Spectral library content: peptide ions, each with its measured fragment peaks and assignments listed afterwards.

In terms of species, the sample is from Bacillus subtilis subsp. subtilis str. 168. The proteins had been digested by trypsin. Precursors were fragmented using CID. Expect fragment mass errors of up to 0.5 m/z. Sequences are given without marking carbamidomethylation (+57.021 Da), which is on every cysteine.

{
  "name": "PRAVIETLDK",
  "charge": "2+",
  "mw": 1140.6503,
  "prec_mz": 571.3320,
  "msms": [[226.1, 11], [244.1, 8], [262.1, 37, "y2"], [353.1, 7], [375.2, 21, "y3"], [409.0, 9], [424.3, 14, "b4"], [426.6, 9], [431.8, 7, "b8-H2O^2"], [440.5, 9], [441.3, 8], [447.8, 7], [472.2, 9], [476.3, 53, "y4"], [477.4, 10, "y4 M+1"], [498.0, 24], [498.9, 13], [504.4, 8], [505.3, 8], [513.7, 13], [514.4, 12], [525.2, 8], [526.4, 13], [527.7, 10], [532.0, 15], [535.1, 11], [537.4, 32, "b5"], [538.4, 10, "b5 M+1"], [539.6, 9], [540.5, 8], [549.1, 34], [550.0, 19], [552.6, 7], [553.5, 26], [554.4, 13], [555.5, 9], [559.1, 17], [562.2, 93, "parent-H2O^2"], [562.9, 88], [587.5, 8], [638.5, 10], [666.5, 92, "b6"], [667.5, 30, "b6 M+1"], [683.6, 10], [718.4, 13, "y6"], [723.5, 9], [749.5, 21, "b7-H2O"], [750.5, 9], [767.5, 27, "b7"], [768.6, 14, "b7 M+1"], [773.8, 9], [816.5, 11], [817.6, 10], [836.7, 13], [852.5, 13], [880.6, 71, "b8"], [881.6, 30, "b8 M+1"], [888.6, 20, "y8"], [889.6, 8, "y8 M+1"], [977.5, 7, "b9-H2O"], [995.6, 100, "b9"], [996.6, 47, "b9 M+1"], [1013.7, 14], [1014.7, 12]]
}
Conf.: 0.99

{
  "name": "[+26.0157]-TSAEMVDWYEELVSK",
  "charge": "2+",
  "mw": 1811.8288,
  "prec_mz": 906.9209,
  "msms": [[415.1, 27, "b4"], [446.2, 17, "y4"], [546.2, 42, "b5"], [645.3, 50, "b6"], [655.3, 17], [674.5, 19], [704.3, 23, "y6"], [760.3, 20, "b7"], [768.6, 13], [773.6, 29], [815.6, 10], [843.2, 14], [844.5, 20], [866.5, 14], [867.5, 30, "y7"], [868.6, 13, "y7 M+1"], [871.8, 25], [876.1, 16], [878.2, 22], [880.8, 27], [883.6, 14], [884.7, 15], [886.0, 22], [888.7, 19], [889.6, 23], [890.8, 13], [895.1, 20], [898.0, 13, "parent-H2O^2"], [931.5, 23], [946.5, 20, "b8"], [947.4, 15, "b8 M+1"], [1006.5, 11], [1007.3, 11], [1046.7, 52], [1053.5, 28, "y8"], [1054.5, 18, "y8 M+1"], [1085.6, 13], [1097.0, 11], [1109.4, 20, "b9"], [1119.0, 17], [1125.5, 12], [1139.9, 13], [1159.7, 17], [1168.6, 100, "y9"], [1169.6, 53, "y9 M+1"], [1174.6, 14], [1175.6, 10], [1238.8, 11], [1240.6, 20], [1255.6, 11], [1259.8, 12], [1267.7, 47, "y10"], [1268.7, 25, "y10 M+1"], [1288.8, 11], [1367.5, 10, "b11"], [1368.7, 13], [1398.8, 24, "y11"], [1399.8, 16, "y11 M+1"], [1403.9, 26], [1480.6, 11, "b12"], [1481.7, 10, "b12 M+1"], [1516.9, 11], [1527.9, 13, "y12"], [1579.8, 19, "b13"]]
}
Conf.: 0.90